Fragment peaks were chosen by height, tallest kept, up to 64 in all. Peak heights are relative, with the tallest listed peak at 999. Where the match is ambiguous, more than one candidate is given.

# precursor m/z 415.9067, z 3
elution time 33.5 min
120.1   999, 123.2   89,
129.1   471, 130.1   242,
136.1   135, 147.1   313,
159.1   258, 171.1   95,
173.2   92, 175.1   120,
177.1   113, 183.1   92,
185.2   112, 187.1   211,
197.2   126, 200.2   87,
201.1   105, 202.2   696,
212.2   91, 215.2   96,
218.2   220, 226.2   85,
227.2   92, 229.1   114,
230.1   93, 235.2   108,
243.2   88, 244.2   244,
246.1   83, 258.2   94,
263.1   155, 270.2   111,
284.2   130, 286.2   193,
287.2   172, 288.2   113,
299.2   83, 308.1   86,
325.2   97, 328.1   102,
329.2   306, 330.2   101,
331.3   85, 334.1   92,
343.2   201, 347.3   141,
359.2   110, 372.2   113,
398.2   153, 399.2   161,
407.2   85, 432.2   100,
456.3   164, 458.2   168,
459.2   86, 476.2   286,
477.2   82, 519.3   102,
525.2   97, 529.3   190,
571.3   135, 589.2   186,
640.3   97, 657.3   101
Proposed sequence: not identified
Measured neutral mass: 1244.698 Da

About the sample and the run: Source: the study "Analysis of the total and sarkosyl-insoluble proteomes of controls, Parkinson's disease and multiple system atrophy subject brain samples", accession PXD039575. The sample was sourced from Homo sapiens. Conditions of this sample: material: post-mortem brain tissue. Digested with trypsin. Setup: Orbitrap Fusion Lumos, HCD. Fragment m/z values are accurate only to about 0.5.